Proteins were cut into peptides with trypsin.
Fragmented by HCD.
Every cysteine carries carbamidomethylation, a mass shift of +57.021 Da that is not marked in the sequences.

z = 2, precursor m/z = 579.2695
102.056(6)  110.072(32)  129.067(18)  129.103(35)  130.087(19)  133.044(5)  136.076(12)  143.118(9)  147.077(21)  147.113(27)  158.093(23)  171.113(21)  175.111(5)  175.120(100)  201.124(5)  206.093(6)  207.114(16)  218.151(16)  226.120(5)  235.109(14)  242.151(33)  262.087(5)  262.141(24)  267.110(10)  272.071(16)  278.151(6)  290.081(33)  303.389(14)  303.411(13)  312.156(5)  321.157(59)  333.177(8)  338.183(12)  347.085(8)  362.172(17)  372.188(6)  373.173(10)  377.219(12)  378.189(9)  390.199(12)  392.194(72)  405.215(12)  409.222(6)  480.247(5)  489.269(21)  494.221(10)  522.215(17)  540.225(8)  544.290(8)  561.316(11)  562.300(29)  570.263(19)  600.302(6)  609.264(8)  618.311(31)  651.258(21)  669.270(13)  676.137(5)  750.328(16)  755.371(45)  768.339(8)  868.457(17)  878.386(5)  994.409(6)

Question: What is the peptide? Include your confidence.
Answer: ECIHEVQDK
How sure: confident
Other candidates: none

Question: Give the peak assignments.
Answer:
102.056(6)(a1)  110.072(32)(Imm-H)  129.067(18)(?)  129.103(35)(y1-H2O)  130.087(19)(y1-NH3)  133.044(5)(Imm-C(cam))  136.076(12)(?)  143.118(9)(?)  147.077(21)(?)  147.113(27)(y1)  158.093(23)(?)  171.113(21)(?)  175.111(5)(?)  175.120(100)(?)  201.124(5)(?)  206.093(6)(?)  207.114(16)(?)  218.151(16)(?)  226.120(5)(?)  235.109(14)(?)  242.151(33)(?)  262.087(5)(a2)  262.141(24)(y2)  267.110(10)(?)  272.071(16)(b2-H2O)  278.151(6)(?)  290.081(33)(b2)  303.389(14)(?)  303.411(13)(?)  312.156(5)(?)  321.157(59)(?)  333.177(8)(?)  338.183(12)(?)  347.085(8)(?)  362.172(17)(?)  372.188(6)(y3-H2O)  373.173(10)(y3-NH3)  377.219(12)(?)  378.189(9)(y6^2)  390.199(12)(y3)  392.194(72)(?)  405.215(12)(?)  409.222(6)(?)  480.247(5)(?)  489.269(21)(y4)  494.221(10)(?)  522.215(17)(b4-H2O)  540.225(8)(b4)  544.290(8)(?)  561.316(11)(?)  562.300(29)(?)  570.263(19)(p-H2O^2)  600.302(6)(y5-H2O)  609.264(8)(?)  618.311(31)(y5)  651.258(21)(b5-H2O)  669.270(13)(b5)  676.137(5)(?)  750.328(16)(b6-H2O)  755.371(45)(y6)  768.339(8)(b6)  868.457(17)(y7)  878.386(5)(b7-H2O)  994.409(6)(?)

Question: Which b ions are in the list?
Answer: b2, b4, b5 and b6.